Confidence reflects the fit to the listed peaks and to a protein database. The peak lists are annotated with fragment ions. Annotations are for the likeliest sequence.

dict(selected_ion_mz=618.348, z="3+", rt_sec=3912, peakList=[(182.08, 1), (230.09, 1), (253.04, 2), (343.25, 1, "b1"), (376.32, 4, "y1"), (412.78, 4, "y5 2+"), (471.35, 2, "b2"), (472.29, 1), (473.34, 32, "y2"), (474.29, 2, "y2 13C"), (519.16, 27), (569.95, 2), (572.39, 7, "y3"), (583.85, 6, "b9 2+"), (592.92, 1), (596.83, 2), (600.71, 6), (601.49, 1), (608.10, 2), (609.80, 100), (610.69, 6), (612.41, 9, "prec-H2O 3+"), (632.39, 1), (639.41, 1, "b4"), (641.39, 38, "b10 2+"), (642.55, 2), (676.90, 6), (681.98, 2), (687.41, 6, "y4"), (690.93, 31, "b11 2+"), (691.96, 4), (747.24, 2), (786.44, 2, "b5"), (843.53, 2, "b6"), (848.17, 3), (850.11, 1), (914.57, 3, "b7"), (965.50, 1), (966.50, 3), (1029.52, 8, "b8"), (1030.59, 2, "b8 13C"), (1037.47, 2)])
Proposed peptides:
1. (tmt)-IQPAFGADHDVPK(tmt), probability 0.99
Modified residues: a TMT 6/10/11-plex tag on the N-terminus and a TMT 6/10/11-plex tag on K13
Elemental formula: C79[13C]8H135N19[15N]2O23
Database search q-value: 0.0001
Neutral mass: 1852.022 Da

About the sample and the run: Organism of origin: Homo sapiens. Sample conditions: fraction: 5. Cleaved with trypsin. Instrument used: Orbitrap Fusion Lumos. Fragmentation used: CID. Fragments were measured at unit resolution, so match them within 0.5 m/z.